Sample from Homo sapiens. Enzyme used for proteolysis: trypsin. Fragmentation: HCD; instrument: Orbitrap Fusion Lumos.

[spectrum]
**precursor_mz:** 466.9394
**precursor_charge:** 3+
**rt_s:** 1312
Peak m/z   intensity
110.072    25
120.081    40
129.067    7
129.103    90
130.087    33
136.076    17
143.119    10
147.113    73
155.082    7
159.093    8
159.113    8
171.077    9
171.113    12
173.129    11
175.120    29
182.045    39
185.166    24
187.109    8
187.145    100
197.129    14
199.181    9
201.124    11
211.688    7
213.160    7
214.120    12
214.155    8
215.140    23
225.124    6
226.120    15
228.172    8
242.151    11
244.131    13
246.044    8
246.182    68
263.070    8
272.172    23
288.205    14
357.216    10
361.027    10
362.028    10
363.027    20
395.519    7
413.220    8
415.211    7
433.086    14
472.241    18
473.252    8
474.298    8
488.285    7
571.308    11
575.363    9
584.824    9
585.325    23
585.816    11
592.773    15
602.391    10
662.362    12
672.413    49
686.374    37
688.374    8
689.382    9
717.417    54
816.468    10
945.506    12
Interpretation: VLQIEAEKAELR
Estimated probability: 75%
Observed mass: 1397.796 Da
Fragment assignments: y1+ (175.120) | a2+ (185.166) | b2+ (213.160) | y2+ (288.205) | y8++ (473.252) | y4+ (488.285) | y10-H2O++ (584.824) | y7+ (816.468) | y8+ (945.506)